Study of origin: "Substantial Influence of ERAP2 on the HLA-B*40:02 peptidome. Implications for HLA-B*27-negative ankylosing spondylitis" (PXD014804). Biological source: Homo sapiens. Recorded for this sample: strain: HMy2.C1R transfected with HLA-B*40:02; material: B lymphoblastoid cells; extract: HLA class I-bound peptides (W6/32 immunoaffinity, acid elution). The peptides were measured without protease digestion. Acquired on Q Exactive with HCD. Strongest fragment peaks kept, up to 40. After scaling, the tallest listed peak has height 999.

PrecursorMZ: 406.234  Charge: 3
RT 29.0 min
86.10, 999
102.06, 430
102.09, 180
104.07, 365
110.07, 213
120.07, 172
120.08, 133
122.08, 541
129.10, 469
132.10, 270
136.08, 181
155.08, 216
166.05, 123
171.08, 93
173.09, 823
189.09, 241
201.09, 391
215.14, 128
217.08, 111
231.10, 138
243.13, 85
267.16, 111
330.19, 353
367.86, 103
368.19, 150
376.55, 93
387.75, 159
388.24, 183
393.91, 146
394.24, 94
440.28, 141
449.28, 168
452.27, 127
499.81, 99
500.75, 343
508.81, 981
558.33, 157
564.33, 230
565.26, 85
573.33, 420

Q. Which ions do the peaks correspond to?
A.
| m/z | ion |
|---|---|
| 86.10 | imm. L/I |
| 508.81 | y8++ |
| 173.09 | a2 |
| 102.06 | y1-H2O |
| 573.33 | y9++ |
| 201.09 | b2 |
| 564.33 | y9-H2O++ |
| 120.07 | y1 |
| 387.75 | y6++ |
| 231.10 | y2-H2O |
| 215.14 | internal-EL-CO |
| 452.27 | y7++ |
| 499.81 | y8-H2O++ |
| 243.13 | internal-EL |

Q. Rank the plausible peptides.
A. AELEKRLKET (confidence 0.99)

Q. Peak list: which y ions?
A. y1, y6, y7, y8 and y9.

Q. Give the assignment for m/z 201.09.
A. The ion observed at m/z 201.09 is b2. It represents the first 2 residues (AE), charge 1+.